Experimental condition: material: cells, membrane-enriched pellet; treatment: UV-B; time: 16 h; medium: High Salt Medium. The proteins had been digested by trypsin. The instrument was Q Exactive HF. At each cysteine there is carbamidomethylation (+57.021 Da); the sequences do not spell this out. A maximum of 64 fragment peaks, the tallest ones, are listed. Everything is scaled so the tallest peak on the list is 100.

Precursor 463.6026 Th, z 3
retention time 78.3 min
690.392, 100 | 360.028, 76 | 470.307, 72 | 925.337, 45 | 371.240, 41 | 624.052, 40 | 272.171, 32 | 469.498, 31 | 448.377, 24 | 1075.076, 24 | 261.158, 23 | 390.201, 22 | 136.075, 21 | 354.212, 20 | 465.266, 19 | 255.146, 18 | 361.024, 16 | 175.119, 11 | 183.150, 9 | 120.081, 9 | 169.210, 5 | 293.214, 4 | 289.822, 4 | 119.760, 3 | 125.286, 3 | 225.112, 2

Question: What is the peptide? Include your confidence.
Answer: IFEVPLGYVVPR (99%)

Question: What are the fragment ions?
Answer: [(690.392, "y6"), (470.307, "y4"), (371.240, "y3"), (272.171, "y2"), (261.158, "b2"), (390.201, "b3"), (136.075, "immonium Y"), (354.212, "y3-NH3"), (255.146, "y2-NH3"), (175.119, "y1"), (120.081, "immonium F")]

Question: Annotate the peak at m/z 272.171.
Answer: For m/z 272.171, the assignment is y2: the last 2 residues (PR), charge 1+.